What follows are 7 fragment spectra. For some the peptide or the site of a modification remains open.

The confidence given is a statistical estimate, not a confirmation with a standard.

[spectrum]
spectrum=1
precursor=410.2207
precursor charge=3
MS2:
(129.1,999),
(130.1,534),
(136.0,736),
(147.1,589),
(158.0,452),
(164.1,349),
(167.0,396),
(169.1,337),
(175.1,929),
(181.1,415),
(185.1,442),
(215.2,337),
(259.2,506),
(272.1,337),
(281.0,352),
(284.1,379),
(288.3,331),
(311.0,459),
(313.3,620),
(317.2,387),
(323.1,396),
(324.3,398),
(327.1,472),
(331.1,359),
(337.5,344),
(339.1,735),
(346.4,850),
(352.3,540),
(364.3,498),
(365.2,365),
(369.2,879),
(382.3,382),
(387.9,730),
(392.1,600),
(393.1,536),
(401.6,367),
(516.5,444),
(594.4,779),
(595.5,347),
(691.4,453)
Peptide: VGSLT[Phospho]PPKPPR
Certainty: favoured, 80%
Lower-ranked matches: VGS[Phospho]LTPPKPPR - outside chance, 20%
The fragments leave the site open.
From protein: Disks large homolog 5 (Dlg5, E9Q9R9)
What each peak is for the first candidate:
m/z 129.1: a2
m/z 175.1: y1
m/z 272.1: y2
m/z 346.4: y6++
m/z 369.2: y3
m/z 594.4: y5
m/z 595.5: y5 M+1
m/z 691.4: y6

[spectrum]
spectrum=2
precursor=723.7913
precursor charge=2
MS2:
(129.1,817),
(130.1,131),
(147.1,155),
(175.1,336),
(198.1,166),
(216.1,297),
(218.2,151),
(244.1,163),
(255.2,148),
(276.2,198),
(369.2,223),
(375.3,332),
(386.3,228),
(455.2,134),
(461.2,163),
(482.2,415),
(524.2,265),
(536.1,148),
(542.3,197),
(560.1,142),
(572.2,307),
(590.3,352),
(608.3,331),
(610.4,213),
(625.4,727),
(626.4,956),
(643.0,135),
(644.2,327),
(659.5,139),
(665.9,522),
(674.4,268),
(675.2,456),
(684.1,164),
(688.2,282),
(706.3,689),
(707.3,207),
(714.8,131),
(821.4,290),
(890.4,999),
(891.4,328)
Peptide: EGGSKS[Phospho]DSEDVTR
Certainty: probable, 90%
Lower-ranked matches: EGGS[Phospho]KSDSEDVTR - outside chance, 10%
The fragments leave the site open.
Molecular formula: C52H88N17O29P; Calculated monoisotopic mass: 1445.5671 Da; Precursor mass error: +0.6 ppm; From protein: Homeobox protein Meis1 (Meis1, Q60954)
What each peak is for the first candidate:
m/z 175.1: y1
m/z 216.1: a3
m/z 244.1: b3
m/z 276.2: y2
m/z 375.3: y3
m/z 610.4: y12-H3PO4++
m/z 659.5: y12++
m/z 675.2: prec-H3PO4++
m/z 706.3: y6
m/z 707.3: y6 M+1
m/z 714.8: prec-H2O++
m/z 821.4: y7
m/z 890.4: y8-H3PO4
m/z 891.4: y8-H3PO4 M+1

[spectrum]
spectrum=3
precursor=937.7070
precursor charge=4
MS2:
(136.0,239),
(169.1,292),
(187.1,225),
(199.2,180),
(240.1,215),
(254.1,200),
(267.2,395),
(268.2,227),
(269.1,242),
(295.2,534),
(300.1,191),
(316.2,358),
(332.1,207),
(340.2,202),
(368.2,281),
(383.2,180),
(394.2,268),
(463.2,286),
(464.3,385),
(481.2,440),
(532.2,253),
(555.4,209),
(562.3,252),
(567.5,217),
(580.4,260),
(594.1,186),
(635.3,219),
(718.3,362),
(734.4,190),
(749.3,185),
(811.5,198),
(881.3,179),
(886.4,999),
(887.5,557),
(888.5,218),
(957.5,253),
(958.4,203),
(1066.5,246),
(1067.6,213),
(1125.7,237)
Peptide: unassigned

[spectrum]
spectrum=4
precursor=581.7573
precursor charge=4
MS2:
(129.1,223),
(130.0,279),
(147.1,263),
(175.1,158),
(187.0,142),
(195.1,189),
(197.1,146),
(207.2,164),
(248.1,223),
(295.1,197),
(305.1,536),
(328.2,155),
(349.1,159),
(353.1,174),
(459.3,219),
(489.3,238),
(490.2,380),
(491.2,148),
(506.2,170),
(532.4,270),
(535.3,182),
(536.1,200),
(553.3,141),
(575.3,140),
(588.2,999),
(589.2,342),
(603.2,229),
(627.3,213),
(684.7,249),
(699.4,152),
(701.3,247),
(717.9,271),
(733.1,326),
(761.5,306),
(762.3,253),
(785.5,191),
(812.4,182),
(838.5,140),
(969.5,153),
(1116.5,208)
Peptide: HS[Phospho]PGEITGPGGHFMTSDSSLTK as its M+1 isotope
Certainty: secure, 99%
Lower-ranked matches: none found
Molecular formula: C95H148N27O37PS; Calculated monoisotopic mass: 2321.9988 Da; From protein: Microtubule-associated protein 1A (Map1a, Q9QYR6)
What each peak is:
m/z 129.1: y1-H2O
m/z 130.0: y1-NH3
m/z 147.1: y1
m/z 248.1: y2
m/z 305.1: b2
m/z 353.1: b7-H3PO4++
m/z 459.3: b4
m/z 490.2: b5-H3PO4
m/z 491.2: b5-H3PO4 M+1
m/z 535.3: y5
m/z 588.2: b5
m/z 589.2: b5 M+1
m/z 627.3: y11++
m/z 684.7: y13++
m/z 701.3: b6
m/z 733.1: y14++
m/z 761.5: y15++
m/z 812.4: y16++
m/z 838.5: y8
m/z 969.5: y9
m/z 1116.5: y10

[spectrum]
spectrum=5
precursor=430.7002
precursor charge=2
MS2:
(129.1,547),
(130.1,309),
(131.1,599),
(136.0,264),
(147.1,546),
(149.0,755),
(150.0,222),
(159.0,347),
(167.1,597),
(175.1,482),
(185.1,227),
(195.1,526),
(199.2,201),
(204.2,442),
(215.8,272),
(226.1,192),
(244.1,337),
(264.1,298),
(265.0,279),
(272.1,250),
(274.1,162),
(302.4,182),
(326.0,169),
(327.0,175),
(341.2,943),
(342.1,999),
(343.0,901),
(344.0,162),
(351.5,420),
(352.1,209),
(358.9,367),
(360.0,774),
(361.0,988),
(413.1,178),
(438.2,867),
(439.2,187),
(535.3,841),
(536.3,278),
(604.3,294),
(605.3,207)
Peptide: ASPS[Phospho]PPPK
Certainty: probable, 95%
Lower-ranked matches: none found
Molecular formula: C35H58N9O14P; Calculated monoisotopic mass: 859.3841 Da; Precursor mass error: +2.0 ppm; From protein: Serine/arginine repetitive matrix protein 1 (Srrm1, Q52KI8)
What each peak is:
m/z 129.1: y1-H2O
m/z 131.1: a2
m/z 147.1: y1
m/z 159.0: b2
m/z 226.1: y2-H2O
m/z 244.1: y2
m/z 341.2: y3
m/z 438.2: y4
m/z 439.2: y4 M+1
m/z 604.3: y6-H3PO4
m/z 605.3: y5

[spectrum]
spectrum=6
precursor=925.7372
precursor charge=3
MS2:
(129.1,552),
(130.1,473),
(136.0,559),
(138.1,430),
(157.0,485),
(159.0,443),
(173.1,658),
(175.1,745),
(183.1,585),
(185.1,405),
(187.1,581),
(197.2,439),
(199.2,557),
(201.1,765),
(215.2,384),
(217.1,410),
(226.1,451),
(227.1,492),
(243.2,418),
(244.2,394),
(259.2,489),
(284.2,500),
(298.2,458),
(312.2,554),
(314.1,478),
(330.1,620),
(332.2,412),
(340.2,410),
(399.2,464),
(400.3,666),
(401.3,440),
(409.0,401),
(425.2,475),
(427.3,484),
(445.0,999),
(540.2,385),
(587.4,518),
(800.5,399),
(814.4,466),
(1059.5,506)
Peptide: not identified

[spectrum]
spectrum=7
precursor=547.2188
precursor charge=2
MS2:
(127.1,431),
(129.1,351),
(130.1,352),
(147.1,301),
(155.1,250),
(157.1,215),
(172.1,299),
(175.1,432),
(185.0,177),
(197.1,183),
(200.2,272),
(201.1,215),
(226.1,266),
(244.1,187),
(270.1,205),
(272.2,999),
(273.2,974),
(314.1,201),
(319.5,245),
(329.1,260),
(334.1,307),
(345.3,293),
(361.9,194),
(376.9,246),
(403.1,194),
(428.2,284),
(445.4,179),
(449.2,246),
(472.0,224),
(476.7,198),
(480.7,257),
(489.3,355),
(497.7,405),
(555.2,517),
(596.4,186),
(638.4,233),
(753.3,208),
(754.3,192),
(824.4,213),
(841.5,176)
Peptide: GNADT[Phospho]PEGPR
Certainty: secure, 99%
Lower-ranked matches: none found
Molecular formula: C40H65N14O20P; Calculated monoisotopic mass: 1092.4237 Da; Precursor mass error: -0.6 ppm; From protein: Capping protein, Arp2/3 and myosin-I linker protein 3 (Carmil3, Q3UFQ8)
What each peak is:
m/z 155.1: b2-NH3
m/z 157.1: y1-H2O
m/z 172.1: b2
m/z 175.1: y1
m/z 226.1: b3-NH3
m/z 272.2: y2
m/z 329.1: y3
m/z 555.2: y5
m/z 638.4: y6-H3PO4
m/z 753.3: y7-H3PO4
m/z 824.4: y8-H3PO4

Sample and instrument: Sampled organism(s): Mus musculus. The instrument was Orbitrap Fusion Lumos. Fragment masses are of low resolution, good to about 0.5 m/z.